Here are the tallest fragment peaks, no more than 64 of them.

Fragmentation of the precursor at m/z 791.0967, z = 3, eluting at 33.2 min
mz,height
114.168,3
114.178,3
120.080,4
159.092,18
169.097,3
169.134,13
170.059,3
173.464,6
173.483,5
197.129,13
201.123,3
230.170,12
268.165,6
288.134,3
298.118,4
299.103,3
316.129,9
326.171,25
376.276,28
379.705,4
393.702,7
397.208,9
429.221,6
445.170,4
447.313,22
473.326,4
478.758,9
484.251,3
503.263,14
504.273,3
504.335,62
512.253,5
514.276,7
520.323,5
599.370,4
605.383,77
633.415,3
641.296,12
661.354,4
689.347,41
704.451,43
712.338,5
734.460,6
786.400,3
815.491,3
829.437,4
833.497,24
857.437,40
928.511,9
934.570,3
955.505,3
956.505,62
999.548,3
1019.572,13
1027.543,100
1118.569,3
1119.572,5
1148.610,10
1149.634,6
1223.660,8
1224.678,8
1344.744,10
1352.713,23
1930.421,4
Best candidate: [TMT6plex]-SGEWPAVAPVEWEVTGAK[TMT6plex] (prob. 0.99)
Molecular formula: C104[13C]8H169N23[15N]2O31
Monoisotopic mass: 2370.2625 Da
Precursor mass error: +2.4 ppm
Cleavages seen: 14 of 17
Protein match: Carboxypeptidase (CHLRE_06g279400v5, A8J1Y2)
Position in protein: 396-413
Taxon: Chlamydomonas reinhardtii
Fragment ions:
* 1027.543 = b8
* 605.383 = y4
* 956.505 = b7
* 504.335 = y3
* 704.451 = y5
* 689.347 = b4
* 857.437 = b6
* 376.276 = y1
* 326.171 = int. PVE
* 833.497 = y6
* 1352.713 = b11
* 447.313 = y2
* 159.092 = imm W
* 503.263 = b3
* 169.134 = int. PV-CO
* 197.129 = int. PV
* 1019.572 = y7
* 230.170 = cleaved tag
* 641.296 = int. PVEWE
* 1344.744 = y10
* 1148.610 = y8
* 397.208 = int. APVE
* 316.129 = int. EW
* 928.511 = a7
* 1223.660 = b10
* 268.165 = int. PAV
* 512.253 = int. PVEW
* 661.354 = a4
* 829.437 = a6
* 445.170 = int. EWE
* 298.118 = int. EW-H2O
* 169.097 = int. PA
* 786.400 = b5
* 999.548 = a8
* 288.134 = int. EW-CO
* 815.491 = y6-H2O
* 201.123 = int. VT

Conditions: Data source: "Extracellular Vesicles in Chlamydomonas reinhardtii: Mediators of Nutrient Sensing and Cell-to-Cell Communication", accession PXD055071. Sample from Chlamydomonas reinhardtii. Sample conditions: material: extracellular vesicles from culture medium. Proteins were cut into peptides with trypsin. Fragmentation by HCD; spectra measured on Orbitrap Fusion.